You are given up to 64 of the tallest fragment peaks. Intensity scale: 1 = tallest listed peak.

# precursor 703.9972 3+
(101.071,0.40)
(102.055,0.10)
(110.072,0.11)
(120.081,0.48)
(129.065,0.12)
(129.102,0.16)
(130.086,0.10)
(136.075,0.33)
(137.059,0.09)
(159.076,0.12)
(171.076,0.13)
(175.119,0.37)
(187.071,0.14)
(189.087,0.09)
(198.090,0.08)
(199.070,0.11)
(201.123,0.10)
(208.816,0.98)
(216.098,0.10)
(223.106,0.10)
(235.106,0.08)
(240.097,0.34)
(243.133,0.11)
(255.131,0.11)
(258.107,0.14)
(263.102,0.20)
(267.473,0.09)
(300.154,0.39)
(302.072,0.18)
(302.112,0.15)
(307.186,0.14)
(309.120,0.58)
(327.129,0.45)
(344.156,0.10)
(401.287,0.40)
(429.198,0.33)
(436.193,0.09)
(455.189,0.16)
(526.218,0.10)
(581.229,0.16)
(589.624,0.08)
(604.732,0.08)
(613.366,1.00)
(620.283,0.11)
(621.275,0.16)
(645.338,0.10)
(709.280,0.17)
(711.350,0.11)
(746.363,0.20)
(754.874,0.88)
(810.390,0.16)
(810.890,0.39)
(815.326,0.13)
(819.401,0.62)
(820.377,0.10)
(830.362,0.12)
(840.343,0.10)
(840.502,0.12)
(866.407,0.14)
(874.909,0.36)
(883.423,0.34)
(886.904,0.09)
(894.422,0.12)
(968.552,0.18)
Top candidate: ESQQESDSNHQNLPDLIR (0.99)
Formula: C85H136N28O35
Calculated monoisotopic mass: 2108.9723 Da
Mass error: -1.2 ppm
Intensity explained: 52%
Neutral mass: 2108.970 Da
Residues whose order the peaks leave open: E1-Q3, D7-H10, N12-L13, P14-D15
Fragment ions:
- imm. Q, 101.07
- a1, 102.06
- imm. H, 110.07
- y1, 175.12
- a2, 189.09
- b2-H2O, 199.07
- internal SQ, 216.10
- internal QE-H2O, 240.10
- internal QE, 258.11
- y5 2+, 307.19
- b3-H2O, 327.13
- internal SQQ, 344.16
- y3, 401.29
- b4-H2O, 455.19
- y5, 613.37
- y11-NH3 2+, 645.34
- y12 2+, 711.35
- y13-NH3 2+, 746.36
- y13 2+, 754.87
- y14-H2O 2+, 810.39
- y14-NH3 2+, 810.89
- y14 2+, 819.40
- y7, 840.50
- y15-NH3 2+, 874.91
- y15 2+, 883.42
- y8, 968.55

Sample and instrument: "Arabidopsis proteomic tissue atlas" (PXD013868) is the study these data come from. Derived from Arabidopsis thaliana. Recorded for this sample: strain: Columbia-0; genotype: wild type. Protease used: trypsin. Fragment spectra were generated by HCD and measured on Q Exactive HF.